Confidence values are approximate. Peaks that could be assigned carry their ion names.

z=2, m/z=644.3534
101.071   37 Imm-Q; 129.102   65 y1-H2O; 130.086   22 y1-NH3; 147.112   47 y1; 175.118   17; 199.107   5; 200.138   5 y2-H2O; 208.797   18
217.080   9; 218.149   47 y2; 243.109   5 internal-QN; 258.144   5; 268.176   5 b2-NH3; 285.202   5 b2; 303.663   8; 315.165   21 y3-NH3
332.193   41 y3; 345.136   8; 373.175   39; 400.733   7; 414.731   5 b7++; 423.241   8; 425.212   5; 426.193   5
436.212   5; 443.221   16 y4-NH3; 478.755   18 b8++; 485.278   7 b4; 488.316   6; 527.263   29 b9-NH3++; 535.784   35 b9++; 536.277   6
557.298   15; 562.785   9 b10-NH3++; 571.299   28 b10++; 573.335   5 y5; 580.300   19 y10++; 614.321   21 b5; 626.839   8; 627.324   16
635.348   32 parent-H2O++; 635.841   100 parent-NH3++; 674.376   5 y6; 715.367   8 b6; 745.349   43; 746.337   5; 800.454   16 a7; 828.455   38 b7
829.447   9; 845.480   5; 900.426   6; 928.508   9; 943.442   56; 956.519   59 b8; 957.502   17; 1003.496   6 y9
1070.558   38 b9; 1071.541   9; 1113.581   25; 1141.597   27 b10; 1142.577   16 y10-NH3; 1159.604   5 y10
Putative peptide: KRAEETLQNAK - confident, 99%
Mods: none
Chemical formula: C53H94N18O19
Error: -1.6 ppm
Explained intensity: 69%
Bonds covered: 9 of 10
Stretches of unproven order: A3-E4

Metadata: Sample from Burkholderia sp. H5.7(2011). The sample: strain: SRS-46; genome: SAMN08567954; material: cells; treatment: untreated (no uranium); dose: 0 µM uranium; time: 1 day; medium: 4 M medium with 0.04% yeast extract. The digest was prepared with trypsin. Instrument = Q Exactive.